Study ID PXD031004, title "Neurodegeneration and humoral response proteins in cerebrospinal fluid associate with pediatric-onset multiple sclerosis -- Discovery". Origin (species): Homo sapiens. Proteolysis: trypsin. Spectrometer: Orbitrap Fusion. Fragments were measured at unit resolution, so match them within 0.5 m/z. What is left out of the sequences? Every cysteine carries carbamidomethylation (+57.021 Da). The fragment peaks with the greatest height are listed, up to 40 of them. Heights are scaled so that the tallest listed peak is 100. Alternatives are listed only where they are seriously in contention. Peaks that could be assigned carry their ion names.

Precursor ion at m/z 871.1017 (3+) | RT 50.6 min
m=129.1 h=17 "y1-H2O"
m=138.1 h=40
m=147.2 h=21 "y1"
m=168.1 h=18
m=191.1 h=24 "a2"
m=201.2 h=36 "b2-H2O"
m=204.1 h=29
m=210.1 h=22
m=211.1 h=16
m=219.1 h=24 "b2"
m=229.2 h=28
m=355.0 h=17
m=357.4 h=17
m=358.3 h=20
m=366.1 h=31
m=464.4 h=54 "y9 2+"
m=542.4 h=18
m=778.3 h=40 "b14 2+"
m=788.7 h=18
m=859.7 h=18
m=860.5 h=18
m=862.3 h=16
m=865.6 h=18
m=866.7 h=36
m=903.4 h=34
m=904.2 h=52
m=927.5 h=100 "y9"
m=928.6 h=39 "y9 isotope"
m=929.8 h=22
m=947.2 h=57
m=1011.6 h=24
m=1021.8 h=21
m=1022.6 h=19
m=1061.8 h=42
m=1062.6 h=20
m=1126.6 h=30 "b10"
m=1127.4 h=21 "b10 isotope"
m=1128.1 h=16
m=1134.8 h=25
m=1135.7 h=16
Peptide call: FASEEYRGSVVENSEPGELVATLK (confidence 60%) or other (confidence 40%)
Neutral mass: 2610.283 Da